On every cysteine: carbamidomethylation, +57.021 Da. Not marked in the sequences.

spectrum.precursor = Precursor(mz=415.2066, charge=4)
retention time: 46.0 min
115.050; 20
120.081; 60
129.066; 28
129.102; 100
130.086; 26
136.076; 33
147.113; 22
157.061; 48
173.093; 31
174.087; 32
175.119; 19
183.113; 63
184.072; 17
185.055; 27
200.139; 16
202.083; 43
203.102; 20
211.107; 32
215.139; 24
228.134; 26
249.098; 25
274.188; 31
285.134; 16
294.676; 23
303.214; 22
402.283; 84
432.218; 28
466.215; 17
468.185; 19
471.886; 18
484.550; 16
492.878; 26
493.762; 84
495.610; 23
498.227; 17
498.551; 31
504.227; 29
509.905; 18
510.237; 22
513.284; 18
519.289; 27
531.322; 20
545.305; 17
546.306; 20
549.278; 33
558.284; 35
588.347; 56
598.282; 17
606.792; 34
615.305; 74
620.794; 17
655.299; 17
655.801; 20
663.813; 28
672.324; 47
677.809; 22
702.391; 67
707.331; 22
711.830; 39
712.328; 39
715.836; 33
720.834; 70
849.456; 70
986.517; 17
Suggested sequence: LNSNNEHFNGEVRK
Certainty: confident
Precursor error: +0.3 ppm
Intensity explained: 54%
Bond coverage: 12 of 13
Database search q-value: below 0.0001
Precursor neutral mass: 1656.797 Da
Order not fixed by the main ion series: L1-N2
Marked peaks: 147.113 y1; 303.214 y2; 402.283 y3; 531.322 y4; 588.347 y5; 294.676 y5^2+; 702.391 y6; 849.456 y7; 986.517 y8; 493.762 y8^2+; 558.284 y9^2+; 615.305 y10^2+; 672.324 y11^2+; 715.836 y12^2+; 228.134 b2; 129.102 y1-H2O; 130.086 y1-NH3; 549.278 y9-H2O^2+; 606.792 y10-NH3^2+; 663.813 y11-NH3^2+; 707.331 y12-NH3^2+; 211.107 b2-NH3; 200.139 a2; 174.087 NS-CO internal; 184.072 NS-H2O internal; 202.083 NS internal; 285.134 HF internal; 120.081 imm(F)

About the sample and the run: Species sampled: Nematostella vectensis. Cleaved with trypsin. Instrument used: Q Exactive. Fragmentation used: HCD.